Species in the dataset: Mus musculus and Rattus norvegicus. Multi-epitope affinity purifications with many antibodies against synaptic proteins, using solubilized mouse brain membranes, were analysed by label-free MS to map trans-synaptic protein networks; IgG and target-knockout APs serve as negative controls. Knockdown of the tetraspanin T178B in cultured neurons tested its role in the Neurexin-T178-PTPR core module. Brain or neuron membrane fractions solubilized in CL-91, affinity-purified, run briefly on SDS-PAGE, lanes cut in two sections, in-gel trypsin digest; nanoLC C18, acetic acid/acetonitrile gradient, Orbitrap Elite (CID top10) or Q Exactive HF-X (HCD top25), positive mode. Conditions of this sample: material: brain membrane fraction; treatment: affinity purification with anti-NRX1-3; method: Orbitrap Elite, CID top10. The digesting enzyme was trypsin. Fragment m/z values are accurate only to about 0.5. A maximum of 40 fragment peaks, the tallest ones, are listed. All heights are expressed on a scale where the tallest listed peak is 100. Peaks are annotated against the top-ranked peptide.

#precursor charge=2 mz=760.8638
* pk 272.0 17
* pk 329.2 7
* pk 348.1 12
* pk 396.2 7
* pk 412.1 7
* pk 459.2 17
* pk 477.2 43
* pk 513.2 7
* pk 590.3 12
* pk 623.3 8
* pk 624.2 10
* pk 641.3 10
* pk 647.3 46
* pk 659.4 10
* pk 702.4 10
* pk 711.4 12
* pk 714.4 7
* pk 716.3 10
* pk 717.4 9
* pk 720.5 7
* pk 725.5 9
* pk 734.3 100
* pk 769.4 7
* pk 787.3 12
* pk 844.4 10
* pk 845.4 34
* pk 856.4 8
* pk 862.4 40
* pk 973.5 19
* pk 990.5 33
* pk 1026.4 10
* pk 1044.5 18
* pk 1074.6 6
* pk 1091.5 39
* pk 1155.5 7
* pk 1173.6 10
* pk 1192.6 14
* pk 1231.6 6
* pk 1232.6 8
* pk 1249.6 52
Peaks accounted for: 734.3 = y7 | 1249.6 = y12 | 647.3 = y6 | 477.2 = y4 | 862.4 = y8 | 1091.5 = y10 | 845.4 = y8-NH3 | 990.5 = y9 | 1044.5 = b10 | 272.0 = b2 | 459.2 = y4-H2O | 1192.6 = y11 | 590.3 = y5 | 711.4 = y13^2 | 348.1 = y3 | 787.3 = b7 | 1173.6 = b11 | 716.3 = y7-H2O | 1026.4 = b10-H2O | 844.4 = y8-H2O | 702.4 = y13-H2O^2 | 659.4 = b6 | 641.3 = b6-H2O | 1232.6 = y12-NH3 | 856.4 = b8-H2O | 769.4 = b7-H2O | 513.2 = b5-H2O | 329.2 = b3 | 1155.5 = b11-H2O | 412.1 = b4-H2O | 1074.6 = y10-NH3 | 1231.6 = y12-H2O
Shortlist:
  VD(cam)GTTQQSGIENSK	80%
  (cam)-VDGTTQQSGIENSK	10%
Too few site-determining ions to place the modification firmly.